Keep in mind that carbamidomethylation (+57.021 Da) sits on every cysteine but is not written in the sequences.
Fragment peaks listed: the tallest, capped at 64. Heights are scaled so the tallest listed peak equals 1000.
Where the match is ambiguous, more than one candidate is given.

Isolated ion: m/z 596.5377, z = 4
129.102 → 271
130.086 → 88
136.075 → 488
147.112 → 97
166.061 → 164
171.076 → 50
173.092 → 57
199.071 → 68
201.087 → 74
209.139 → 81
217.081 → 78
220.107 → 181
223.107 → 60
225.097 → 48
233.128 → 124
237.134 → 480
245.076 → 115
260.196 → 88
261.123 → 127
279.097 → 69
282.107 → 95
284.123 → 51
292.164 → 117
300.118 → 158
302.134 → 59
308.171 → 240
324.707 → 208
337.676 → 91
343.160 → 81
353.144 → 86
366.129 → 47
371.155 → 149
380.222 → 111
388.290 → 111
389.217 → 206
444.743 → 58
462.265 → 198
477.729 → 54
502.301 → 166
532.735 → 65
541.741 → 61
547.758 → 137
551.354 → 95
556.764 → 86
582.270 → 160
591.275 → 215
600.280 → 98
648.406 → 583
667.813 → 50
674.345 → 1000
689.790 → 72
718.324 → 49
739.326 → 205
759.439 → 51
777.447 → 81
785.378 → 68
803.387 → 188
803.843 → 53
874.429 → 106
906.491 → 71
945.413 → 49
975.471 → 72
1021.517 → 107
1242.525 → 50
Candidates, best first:
- VHAVHSHADGTSYDEEPYKIK (confidence 99%)
Mods: none
Chemical formula: C105H155N29O35
Theoretical neutral mass: 2382.1240 Da
Precursor error: -1.0 ppm
Matched intensity: 59%
From protein: Dolichyl-diphosphooligosaccharide--protein glycosyltransferase subunit WBP1 (WBP1, P33767)
Residues: 267-287
Organism: Saccharomyces cerevisiae
Neutral mass: 2382.122 Da
Stretches of unproven order: V1-H2, V4-D9, G10-T11
Peak assignments: 129.102: y1-H2O, 130.086: y1-NH3, 136.075: immonium Y, 147.112: y1, 209.139: a2, 217.081: int. DE-CO, 225.097: int. HS, 233.128: int. PY-CO, 237.134: b2, 245.076: int. DE, 260.196: y2, 261.123: int. PY, 279.097: int. YD, 292.164: int. YK, 308.171: b3, 324.707: y5 2+, 366.129: int. SYD, 380.222: y6-H2O 2+, 388.290: y3, 389.217: int. PYK, 444.743: y7-H2O 2+, 477.729: b9 2+, 502.301: int. PYKI, 547.758: b11-H2O 2+, 551.354: y4, 556.764: b11 2+, 591.275: b12-H2O 2+, 600.280: b12 2+, 648.406: y5, 739.326: b14 2+, 759.439: y6-H2O, 777.447: y6, 803.843: b15 2+, 906.491: y7, 1021.517: y8

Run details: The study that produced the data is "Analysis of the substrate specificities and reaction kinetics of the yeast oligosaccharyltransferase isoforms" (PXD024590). Taxon: Saccharomyces cerevisiae. The protease used was trypsin. Instrument used: Q Exactive. Fragmentation used: HCD.